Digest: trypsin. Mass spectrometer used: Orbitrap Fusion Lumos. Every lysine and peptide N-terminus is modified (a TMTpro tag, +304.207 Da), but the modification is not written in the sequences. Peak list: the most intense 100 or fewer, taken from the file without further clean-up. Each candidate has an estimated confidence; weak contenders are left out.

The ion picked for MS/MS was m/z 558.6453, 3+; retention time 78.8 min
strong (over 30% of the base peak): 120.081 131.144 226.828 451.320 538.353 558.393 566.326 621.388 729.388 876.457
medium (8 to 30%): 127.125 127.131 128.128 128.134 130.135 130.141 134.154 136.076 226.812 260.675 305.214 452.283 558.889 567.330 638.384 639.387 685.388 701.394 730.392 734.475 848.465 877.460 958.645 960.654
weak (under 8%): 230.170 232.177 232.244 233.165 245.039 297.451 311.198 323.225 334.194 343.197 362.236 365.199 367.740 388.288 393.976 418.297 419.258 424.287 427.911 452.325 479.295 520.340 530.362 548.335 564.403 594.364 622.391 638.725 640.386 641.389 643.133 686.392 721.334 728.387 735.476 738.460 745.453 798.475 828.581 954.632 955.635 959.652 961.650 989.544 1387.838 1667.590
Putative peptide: FNYFIM[Oxidation]SK, probability 99%
Mods: oxidation on M6 | Chemical formula: C67[13C]14H122N12[15N]4O19S | Calculated mass: 1672.9144 Da | Precursor mass error: -0.2 ppm | Explained intensity: 77% | Backbone bonds with an ion: 7 of 7 | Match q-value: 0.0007 | Order not fixed by the main ion series: none
Peak labels:
120.081,immonium F
127.125,reporter ion
127.131,reporter ion
128.128,reporter ion
128.134,reporter ion
130.135,reporter ion
130.141,reporter ion
131.144,reporter ion
134.154,reporter ion
136.076,immonium Y
260.675,y2-H2O++
305.214,whole tag
311.198,y3-CH4SO++
334.194,y3-H2O++
343.197,y3++
424.287,a1
451.320,y1
452.283,b1
452.325,y1 isotope
520.340,y2-H2O
538.353,y2
566.326,b2
567.330,b2 isotope
621.388,y3-CH4SO
622.391,y3-CH4SO isotope
685.388,y3
686.392,y3 isotope
701.394,a3
729.388,b3
730.392,b3 isotope
734.475,y4-CH4SO
735.476,y4-CH4SO isotope
798.475,y4
848.465,a4
876.457,b4
877.460,b4 isotope
989.544,b5